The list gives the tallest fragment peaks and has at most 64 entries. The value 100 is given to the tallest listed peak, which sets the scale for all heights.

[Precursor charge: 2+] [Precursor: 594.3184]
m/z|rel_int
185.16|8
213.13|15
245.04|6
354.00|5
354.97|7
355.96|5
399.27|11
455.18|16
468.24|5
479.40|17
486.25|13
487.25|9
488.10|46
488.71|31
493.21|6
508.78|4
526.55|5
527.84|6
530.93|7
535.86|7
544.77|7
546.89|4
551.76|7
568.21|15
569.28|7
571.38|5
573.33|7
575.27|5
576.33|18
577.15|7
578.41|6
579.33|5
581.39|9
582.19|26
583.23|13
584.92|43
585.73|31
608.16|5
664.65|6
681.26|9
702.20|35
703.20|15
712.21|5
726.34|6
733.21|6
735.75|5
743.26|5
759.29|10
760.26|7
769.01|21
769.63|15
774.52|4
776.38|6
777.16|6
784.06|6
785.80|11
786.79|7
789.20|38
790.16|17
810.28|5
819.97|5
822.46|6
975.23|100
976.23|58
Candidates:
1) VLWSPTDIEK | 99%
Chemical formula: C55H86N12O17
Calculated mass: 1186.6234 Da
Explained intensity: 49%
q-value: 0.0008
Protein's organism: Ceratopteris richardii
Residues the ladder does not order: P5-K10
Ion assignments: 185.16 is a2; 213.13 is b2; 399.27 is b3; 468.24 is b4-H2O; 479.40 is y8-H2O 2+; 486.25 is b4; 488.10 is y8 2+; 544.77 is y9 2+; 584.92 is p-H2O 2+; 702.20 is y6; 703.20 is y6 isotope; 789.20 is y7; 790.16 is y7 isotope; 975.23 is y8; 976.23 is y8 isotope

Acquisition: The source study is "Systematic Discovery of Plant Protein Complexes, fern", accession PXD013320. This one is from Ceratopteris richardii. The protease here was trypsin. Tandem mass spectra were obtained on Orbitrap Fusion. MS2 resolution: low (0.5 m/z tolerance).